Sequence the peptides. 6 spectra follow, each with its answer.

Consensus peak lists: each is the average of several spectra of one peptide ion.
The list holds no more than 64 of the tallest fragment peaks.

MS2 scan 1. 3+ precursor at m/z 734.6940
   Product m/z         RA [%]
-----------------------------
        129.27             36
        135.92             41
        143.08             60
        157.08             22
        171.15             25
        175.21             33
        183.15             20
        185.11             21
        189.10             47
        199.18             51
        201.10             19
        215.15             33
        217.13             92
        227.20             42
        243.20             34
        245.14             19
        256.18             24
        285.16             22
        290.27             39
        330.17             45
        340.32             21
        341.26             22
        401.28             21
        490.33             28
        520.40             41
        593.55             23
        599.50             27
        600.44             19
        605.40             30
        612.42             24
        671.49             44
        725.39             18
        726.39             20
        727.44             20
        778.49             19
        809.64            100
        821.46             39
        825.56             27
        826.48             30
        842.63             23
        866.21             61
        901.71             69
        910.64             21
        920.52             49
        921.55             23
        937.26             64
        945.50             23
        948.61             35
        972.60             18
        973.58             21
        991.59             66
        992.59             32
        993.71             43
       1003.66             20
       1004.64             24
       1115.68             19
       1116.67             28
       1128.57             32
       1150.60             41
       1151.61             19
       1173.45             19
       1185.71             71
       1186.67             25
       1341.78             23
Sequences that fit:
1. SELAALFEGVGHAVTDDEVSR	99%
Bond coverage: 14 of 20
Ions assigned: {"y1": 175.21, "y4": 490.33, "y5": 605.40, "y7": 821.46, "y8": 920.52, "y9": 991.59, "y10": 1128.57, "y11": 1185.71, "y11++": 593.55, "y13": 1341.78, "y13++": 671.49, "y15++": 809.64, "y16++": 866.21, "y17++": 901.71, "y18++": 937.26, "y19++": 993.71, "b2": 217.13, "b3": 330.17, "b4": 401.28, "y9-H2O": 973.58, "b2-H2O": 199.18, "a2": 189.10, "y9 13C": 992.59, "y11 13C": 1186.67}

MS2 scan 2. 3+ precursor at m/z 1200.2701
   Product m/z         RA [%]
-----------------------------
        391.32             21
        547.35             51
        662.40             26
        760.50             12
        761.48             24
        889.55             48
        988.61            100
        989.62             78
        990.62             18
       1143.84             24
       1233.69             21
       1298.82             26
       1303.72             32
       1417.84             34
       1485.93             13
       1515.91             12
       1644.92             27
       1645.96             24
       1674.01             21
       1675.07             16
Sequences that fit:
1. RGLAYQAEVPVNWC(+57.02)PALGTVLANEEVVDGVSER	90%
Bond coverage: 13 of 32
Ions assigned: {"y3": 391.32, "y5": 547.35, "y6": 662.40, "y7": 761.48, "y9": 989.62, "y12": 1303.72, "y14": 1515.91, "y16": 1674.01, "b7": 760.50, "b8": 889.55, "b9": 988.61, "b12": 1298.82, "b14": 1644.92, "y9 13C": 990.62, "b14 13C": 1645.96, "y16 13C": 1675.07}

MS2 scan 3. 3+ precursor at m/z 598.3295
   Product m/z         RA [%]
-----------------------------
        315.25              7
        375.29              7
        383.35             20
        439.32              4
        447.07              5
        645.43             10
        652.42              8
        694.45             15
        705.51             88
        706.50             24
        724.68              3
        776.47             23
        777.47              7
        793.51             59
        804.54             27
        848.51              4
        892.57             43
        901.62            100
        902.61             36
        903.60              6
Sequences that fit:
1. VNNQSHLVPVLATC(+57.02)IK	90%
Bond coverage: 4 of 15
Ions assigned: {"y6": 705.51, "y7": 804.54, "y8": 901.62, "b7": 793.51, "b8": 892.57, "y13-H2O++": 724.68, "b4-NH3": 439.32, "b7-NH3": 776.47, "a6": 652.42, "y6 13C": 706.50, "b7-NH3 13C": 777.47, "y8 13C": 902.61}

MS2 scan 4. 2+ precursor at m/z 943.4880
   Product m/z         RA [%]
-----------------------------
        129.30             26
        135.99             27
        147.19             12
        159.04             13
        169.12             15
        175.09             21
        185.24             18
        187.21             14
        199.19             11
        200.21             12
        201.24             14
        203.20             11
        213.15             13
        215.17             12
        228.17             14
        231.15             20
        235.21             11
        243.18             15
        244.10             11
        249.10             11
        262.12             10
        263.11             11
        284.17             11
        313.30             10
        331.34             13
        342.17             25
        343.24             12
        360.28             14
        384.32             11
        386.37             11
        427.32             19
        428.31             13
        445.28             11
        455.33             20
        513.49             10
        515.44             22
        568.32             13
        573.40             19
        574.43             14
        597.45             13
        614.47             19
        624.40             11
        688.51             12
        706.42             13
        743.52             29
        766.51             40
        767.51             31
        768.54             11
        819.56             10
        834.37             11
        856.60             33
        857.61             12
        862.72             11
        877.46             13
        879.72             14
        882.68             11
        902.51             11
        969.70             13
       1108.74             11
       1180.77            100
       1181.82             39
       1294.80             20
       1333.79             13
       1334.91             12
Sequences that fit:
1. TEVDM(+15.99)NPNLIEVALGVR	99%
Bond coverage: 11 of 16
Ions assigned: {"y1": 175.09, "y3": 331.34, "y5": 515.44, "y6": 614.47, "y7": 743.52, "y8": 856.60, "y9": 969.70, "y11": 1180.77, "y12": 1294.80, "b2": 231.15, "b4": 445.28, "b6": 706.42, "y3-H2O": 313.30, "y6-NH3": 597.45, "b2-H2O": 213.15, "a2": 203.20, "y4-NH3 or b4-H2O": 427.32, "y8 13C": 857.61, "y11 13C": 1181.82}

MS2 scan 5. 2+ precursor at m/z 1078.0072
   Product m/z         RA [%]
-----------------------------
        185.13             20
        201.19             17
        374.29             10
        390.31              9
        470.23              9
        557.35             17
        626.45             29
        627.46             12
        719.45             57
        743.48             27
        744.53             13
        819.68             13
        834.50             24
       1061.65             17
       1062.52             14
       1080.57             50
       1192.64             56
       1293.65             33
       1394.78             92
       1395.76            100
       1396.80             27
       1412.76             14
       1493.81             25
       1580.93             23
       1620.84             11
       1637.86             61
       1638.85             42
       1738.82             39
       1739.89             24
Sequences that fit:
1. TTDVTGSVTTIMNDKDEEAK	90%
Bond coverage: 9 of 19
Ions assigned: {"y6": 719.45, "y7": 834.50, "y10": 1192.64, "y11": 1293.65, "y12": 1394.78, "y13": 1493.81, "y14": 1580.93, "y15": 1637.86, "y15++": 819.68, "y16": 1738.82, "y2-NH3": 201.19, "y15-NH3": 1620.84, "b2-H2O": 185.13, "b6-H2O": 557.35, "b8-H2O": 743.48, "b8-H2O 13C": 744.53, "y12 13C": 1395.76, "y15 13C": 1638.85, "y16 13C": 1739.89}

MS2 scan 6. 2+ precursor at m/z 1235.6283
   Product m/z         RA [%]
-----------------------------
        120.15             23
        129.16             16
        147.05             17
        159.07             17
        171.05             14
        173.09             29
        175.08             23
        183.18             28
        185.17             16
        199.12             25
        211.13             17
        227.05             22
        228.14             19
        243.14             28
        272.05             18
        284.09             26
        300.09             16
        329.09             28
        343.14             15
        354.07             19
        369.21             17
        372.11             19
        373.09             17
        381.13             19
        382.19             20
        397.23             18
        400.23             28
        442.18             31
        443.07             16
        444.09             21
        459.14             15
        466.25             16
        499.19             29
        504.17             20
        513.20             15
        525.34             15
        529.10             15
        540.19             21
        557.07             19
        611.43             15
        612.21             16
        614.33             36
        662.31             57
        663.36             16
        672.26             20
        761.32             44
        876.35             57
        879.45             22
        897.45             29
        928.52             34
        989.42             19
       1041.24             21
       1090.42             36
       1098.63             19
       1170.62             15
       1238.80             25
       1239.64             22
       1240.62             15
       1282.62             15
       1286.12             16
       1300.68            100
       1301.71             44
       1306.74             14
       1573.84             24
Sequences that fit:
1. TALGGVDPSVC(+57.02)LPITIDVGTNNEK	99%
Bond coverage: 14 of 23
Ions assigned: {"y1": 147.05, "y4": 504.17, "y6": 662.31, "y7": 761.32, "y8": 876.35, "y9": 989.42, "y10": 1090.42, "y12": 1300.68, "y14": 1573.84, "b2": 173.09, "b4": 343.14, "b5": 400.23, "b6": 499.19, "b7": 614.33, "b10": 897.45, "b12": 1170.62, "y1-H2O": 129.16, "y12-H2O": 1282.62, "b5-H2O": 382.19, "b10-H2O": 879.45, "y3-H2O or a5": 372.11, "y6 13C": 663.36, "y12 13C": 1301.71}

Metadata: Material from Zea mays was analysed. The peptide ions were fragmented by HCD. Fragment masses are of low resolution, good to about 0.5 m/z.